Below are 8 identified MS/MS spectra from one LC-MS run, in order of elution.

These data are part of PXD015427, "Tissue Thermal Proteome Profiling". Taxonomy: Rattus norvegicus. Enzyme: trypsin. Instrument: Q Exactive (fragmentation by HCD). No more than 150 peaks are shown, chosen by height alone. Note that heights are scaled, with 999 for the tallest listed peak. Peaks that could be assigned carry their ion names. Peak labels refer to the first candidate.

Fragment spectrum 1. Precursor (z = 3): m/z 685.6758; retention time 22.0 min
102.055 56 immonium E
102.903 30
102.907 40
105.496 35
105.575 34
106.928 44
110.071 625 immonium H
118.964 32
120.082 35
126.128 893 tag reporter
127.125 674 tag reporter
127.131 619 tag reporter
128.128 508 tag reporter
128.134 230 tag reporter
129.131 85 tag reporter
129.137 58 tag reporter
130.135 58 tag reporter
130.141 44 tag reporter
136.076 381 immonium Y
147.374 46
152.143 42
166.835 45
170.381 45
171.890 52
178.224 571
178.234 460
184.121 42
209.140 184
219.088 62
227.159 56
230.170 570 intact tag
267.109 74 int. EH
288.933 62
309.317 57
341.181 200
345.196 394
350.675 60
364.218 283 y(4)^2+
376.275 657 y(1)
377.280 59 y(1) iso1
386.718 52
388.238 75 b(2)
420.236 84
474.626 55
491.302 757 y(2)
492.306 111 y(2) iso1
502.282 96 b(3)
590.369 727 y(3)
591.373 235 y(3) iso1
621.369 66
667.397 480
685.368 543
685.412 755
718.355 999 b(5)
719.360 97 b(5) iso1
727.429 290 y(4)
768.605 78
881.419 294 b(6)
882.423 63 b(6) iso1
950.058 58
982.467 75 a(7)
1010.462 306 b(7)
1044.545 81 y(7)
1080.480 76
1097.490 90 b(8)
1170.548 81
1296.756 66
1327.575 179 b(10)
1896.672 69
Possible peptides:
1. (+229.16)-GTNTDYESTEHVDK(+229.16) with an M+1 precursor (0.99)
Chemical formula: C81[13C]8H138N20[15N]2O33
Calculated monoisotopic mass: 2053.0006 Da
Explained intensity: 67%
Source protein: Heat shock 70 kDa protein 4L (Hspa4l, F7F2F3)
Residues whose order the peaks leave open: G1-T2, T4-D5, T9-E10

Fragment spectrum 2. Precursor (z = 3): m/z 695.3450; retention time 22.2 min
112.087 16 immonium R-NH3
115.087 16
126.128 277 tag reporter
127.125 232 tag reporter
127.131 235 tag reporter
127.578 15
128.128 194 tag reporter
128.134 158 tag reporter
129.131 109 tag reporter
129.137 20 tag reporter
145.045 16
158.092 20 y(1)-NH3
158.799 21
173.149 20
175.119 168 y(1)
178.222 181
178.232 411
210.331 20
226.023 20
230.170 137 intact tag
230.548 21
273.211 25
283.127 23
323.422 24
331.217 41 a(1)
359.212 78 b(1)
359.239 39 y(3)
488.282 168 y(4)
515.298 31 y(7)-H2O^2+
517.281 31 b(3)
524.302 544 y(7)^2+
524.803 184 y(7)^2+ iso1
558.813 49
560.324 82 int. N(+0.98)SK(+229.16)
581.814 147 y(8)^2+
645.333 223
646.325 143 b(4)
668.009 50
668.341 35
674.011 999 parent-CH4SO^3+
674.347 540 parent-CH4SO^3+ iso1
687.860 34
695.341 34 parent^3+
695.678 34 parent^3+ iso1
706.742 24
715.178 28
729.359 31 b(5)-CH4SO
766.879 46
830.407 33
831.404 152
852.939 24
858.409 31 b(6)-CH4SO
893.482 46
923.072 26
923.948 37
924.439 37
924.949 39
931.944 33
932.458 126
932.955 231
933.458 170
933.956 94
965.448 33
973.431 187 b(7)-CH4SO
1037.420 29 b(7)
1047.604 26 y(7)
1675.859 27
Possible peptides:
1. (+229.16)-EGTEM(+15.99)EN(+0.98)SK(+229.16)DELAR (0.90)
Chemical formula: C79[13C]8H144N20[15N]2O34S
Calculated monoisotopic mass: 2083.0145 Da
Explained intensity: 67%
Source protein: Nucleotide exchange factor SIL1 (Sil1, Q6P6S4)
Residues whose order the peaks leave open: G2-T3, M5-E6, S8-D10, L12-A13

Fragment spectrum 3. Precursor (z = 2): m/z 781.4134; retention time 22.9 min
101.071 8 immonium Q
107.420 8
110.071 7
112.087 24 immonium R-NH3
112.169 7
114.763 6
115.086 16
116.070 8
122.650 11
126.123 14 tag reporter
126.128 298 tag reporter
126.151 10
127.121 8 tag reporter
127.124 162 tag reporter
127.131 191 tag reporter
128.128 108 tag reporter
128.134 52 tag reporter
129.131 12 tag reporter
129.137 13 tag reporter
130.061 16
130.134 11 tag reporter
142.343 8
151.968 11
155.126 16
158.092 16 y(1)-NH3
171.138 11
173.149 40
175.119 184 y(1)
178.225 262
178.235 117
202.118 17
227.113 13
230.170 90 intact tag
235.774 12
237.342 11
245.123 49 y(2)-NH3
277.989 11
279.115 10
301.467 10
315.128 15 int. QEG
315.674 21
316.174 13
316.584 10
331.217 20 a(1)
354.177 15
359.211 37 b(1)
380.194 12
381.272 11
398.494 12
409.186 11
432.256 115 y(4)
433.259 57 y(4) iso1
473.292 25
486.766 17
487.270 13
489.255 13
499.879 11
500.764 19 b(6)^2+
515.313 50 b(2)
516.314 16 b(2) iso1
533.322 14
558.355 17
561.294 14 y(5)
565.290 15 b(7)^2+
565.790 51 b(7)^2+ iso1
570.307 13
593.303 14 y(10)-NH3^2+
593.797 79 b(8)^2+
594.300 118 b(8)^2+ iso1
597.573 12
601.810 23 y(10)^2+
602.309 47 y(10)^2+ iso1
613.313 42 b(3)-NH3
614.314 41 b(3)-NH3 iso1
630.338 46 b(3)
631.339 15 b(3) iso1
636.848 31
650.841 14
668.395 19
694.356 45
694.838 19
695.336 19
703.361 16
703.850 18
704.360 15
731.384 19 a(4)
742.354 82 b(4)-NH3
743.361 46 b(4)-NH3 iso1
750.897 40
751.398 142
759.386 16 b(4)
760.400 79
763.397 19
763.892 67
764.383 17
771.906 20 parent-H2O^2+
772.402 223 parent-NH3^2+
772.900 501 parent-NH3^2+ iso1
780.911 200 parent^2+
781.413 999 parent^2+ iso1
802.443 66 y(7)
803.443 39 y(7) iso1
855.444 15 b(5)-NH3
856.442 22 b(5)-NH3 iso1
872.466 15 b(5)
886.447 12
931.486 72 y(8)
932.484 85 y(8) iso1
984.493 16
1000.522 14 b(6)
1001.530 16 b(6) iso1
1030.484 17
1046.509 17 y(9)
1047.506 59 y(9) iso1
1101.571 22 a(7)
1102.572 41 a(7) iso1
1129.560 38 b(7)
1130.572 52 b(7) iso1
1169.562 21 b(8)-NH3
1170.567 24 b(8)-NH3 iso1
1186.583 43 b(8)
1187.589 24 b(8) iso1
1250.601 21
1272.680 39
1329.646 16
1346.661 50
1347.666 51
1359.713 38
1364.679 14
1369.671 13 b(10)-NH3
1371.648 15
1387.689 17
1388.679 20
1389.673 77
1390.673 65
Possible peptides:
1. (+229.16)-ERDELQEGLSR with an M+1 precursor (0.99)
Chemical formula: C61[13C]4H110N19[15N]O24
Calculated monoisotopic mass: 1559.8106 Da
Explained intensity: 72%
Source protein: Rab GTPase-binding effector protein 2 (Rabep2, Q62835)
Residues whose order the peaks leave open: L9-S10

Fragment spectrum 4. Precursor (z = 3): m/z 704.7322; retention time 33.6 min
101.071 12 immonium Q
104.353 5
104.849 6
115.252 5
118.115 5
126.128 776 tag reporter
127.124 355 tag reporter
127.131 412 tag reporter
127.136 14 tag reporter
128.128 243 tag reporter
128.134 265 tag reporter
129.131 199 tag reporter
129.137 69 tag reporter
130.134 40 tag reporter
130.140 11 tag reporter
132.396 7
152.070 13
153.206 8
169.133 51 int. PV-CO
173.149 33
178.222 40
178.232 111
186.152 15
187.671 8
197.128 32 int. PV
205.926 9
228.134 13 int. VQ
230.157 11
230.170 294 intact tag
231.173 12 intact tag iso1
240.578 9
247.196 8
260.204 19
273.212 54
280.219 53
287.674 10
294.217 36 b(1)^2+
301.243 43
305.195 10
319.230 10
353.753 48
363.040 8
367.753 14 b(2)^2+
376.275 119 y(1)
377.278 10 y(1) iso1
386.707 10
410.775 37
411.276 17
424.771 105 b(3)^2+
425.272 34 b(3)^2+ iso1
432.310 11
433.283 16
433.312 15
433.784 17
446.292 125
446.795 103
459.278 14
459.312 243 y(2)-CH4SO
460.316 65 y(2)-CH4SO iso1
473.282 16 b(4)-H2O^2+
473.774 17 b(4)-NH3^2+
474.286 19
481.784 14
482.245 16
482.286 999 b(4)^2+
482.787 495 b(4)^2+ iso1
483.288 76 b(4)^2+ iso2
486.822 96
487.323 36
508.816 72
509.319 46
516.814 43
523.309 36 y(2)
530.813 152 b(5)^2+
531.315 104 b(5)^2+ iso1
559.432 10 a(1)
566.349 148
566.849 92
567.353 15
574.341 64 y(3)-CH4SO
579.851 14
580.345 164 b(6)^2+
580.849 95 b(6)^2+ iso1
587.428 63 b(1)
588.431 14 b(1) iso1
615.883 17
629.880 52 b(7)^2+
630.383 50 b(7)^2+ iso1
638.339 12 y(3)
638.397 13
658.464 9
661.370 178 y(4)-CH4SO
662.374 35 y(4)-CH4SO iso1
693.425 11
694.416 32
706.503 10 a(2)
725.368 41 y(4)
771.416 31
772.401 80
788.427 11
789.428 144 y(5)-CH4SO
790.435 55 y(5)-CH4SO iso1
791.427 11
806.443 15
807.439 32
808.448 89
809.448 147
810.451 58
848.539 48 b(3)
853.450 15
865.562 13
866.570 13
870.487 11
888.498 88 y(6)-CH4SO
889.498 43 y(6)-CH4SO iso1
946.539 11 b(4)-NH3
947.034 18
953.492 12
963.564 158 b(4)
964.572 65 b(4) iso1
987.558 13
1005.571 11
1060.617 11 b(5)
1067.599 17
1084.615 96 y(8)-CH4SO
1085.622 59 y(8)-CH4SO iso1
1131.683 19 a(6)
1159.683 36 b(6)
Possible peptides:
1. (+229.16)-K(+229.16)FNDPVVQSDM(+15.99)K(+229.16) with an M+1 precursor (0.99)
Chemical formula: C85[13C]12H158N19[15N]3O27S
Calculated monoisotopic mass: 2110.1701 Da
Explained intensity: 76%
Source protein: Heat shock 70 kDa protein 1-like (Hspa1l, P55063)
Residues whose order the peaks leave open: none

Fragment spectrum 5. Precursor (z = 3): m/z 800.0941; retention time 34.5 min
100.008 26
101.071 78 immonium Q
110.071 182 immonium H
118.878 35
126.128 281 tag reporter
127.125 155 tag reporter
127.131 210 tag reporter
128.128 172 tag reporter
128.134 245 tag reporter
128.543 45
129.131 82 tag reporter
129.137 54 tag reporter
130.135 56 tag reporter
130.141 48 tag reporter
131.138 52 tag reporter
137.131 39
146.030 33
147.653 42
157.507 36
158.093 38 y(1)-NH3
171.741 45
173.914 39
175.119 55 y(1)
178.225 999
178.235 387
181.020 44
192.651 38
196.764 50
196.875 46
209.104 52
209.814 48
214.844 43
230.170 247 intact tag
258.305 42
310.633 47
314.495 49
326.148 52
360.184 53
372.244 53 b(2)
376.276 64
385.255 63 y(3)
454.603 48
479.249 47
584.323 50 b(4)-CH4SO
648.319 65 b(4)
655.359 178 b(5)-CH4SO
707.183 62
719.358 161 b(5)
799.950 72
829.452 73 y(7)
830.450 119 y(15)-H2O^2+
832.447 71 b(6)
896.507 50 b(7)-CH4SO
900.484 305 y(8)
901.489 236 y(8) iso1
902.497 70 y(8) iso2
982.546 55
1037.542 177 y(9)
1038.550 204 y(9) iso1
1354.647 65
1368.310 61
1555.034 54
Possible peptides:
1. (+229.16)-AAM(+15.99)EALQSQALHATSQQPLR with an M+2 precursor (0.90)
Chemical formula: C98[13C]4H171N30[15N]O33S
Calculated monoisotopic mass: 2395.2481 Da
Explained intensity: 58%
Source protein: Septin-8 (Septin8, B0BNF1)
Residues whose order the peaks leave open: A1-A2, M3-E4, Q7-L11, T14-Q17, P18-L19

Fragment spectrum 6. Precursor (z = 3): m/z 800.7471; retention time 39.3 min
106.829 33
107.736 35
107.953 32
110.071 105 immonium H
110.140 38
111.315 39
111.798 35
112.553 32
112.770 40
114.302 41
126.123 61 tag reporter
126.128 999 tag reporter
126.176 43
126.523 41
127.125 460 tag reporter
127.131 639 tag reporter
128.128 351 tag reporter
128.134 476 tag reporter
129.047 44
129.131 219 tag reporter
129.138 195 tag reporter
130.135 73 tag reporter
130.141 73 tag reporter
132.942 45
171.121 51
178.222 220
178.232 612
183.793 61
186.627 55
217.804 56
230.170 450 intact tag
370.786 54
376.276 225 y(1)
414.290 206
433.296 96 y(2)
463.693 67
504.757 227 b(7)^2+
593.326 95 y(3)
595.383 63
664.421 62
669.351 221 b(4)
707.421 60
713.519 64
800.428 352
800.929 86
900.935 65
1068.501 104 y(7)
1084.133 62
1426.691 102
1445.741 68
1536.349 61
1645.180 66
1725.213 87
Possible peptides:
1. (+229.16)-QHSSPQNPLLDC(+57.02)SLC(+57.02)GK(+229.16) with an M+1 precursor (0.90)
Chemical formula: C95[13C]8H169N27[15N]2O32S2
Calculated monoisotopic mass: 2398.2139 Da
Explained intensity: 62%
Source protein: Zinc finger protein 541 (Zfp541, A0ABK0LNF8)
Residues whose order the peaks leave open: Q1-S4, P5-N7, P8-L10, D11-L14

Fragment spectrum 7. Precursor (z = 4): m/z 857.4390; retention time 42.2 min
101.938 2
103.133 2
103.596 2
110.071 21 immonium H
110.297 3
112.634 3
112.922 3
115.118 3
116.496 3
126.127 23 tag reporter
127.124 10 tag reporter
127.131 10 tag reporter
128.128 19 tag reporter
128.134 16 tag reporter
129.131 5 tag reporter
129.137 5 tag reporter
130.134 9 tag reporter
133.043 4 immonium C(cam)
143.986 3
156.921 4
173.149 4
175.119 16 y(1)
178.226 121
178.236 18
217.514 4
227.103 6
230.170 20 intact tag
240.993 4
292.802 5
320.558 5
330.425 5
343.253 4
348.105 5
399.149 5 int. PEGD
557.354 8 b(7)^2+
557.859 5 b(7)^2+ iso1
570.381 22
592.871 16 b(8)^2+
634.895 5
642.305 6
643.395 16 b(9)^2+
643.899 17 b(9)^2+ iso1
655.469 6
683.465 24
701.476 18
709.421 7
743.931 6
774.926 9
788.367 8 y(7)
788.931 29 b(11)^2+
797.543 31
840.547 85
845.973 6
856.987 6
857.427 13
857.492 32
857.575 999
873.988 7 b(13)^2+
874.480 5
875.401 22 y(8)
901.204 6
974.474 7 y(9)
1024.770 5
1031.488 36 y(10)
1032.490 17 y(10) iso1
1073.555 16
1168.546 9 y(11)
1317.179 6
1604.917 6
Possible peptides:
1. (+229.16)-TSGK(+229.16)PIAATMC(+57.02)IGPEGDLHGVSPGEC(+57.02)AVR with an M+1 precursor (0.90)
Chemical formula: C139[13C]8H243N39[15N]2O46S3
Calculated monoisotopic mass: 3424.7307 Da
Explained intensity: 19%
Residues whose order the peaks leave open: T1-A7, M10-C11, I12-G13, P14-L18, P23-V28

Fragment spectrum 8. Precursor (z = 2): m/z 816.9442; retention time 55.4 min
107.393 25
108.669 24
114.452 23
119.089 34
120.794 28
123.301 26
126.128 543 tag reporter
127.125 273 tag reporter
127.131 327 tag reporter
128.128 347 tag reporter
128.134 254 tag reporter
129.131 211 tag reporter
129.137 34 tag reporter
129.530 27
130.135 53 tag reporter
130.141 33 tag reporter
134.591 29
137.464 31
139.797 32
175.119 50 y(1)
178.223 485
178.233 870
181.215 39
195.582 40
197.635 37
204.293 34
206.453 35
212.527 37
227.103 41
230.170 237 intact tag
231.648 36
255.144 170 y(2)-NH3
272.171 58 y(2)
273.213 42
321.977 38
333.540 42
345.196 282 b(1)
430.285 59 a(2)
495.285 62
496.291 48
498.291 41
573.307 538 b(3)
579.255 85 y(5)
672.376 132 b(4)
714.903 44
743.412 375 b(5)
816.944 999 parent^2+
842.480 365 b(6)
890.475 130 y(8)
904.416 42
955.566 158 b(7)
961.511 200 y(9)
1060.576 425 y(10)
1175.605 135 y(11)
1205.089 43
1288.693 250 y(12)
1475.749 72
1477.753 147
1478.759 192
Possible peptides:
1. (+229.16)-DLDVAVLVGSM(+31.99)PR (0.85)
Chemical formula: C67[13C]4H122N17[15N]O23S
Calculated monoisotopic mass: 1631.8755 Da
Explained intensity: 71%
Source protein: Malate dehydrogenase, cytoplasmic (Mdh1, O88989)
Residues whose order the peaks leave open: G9-M11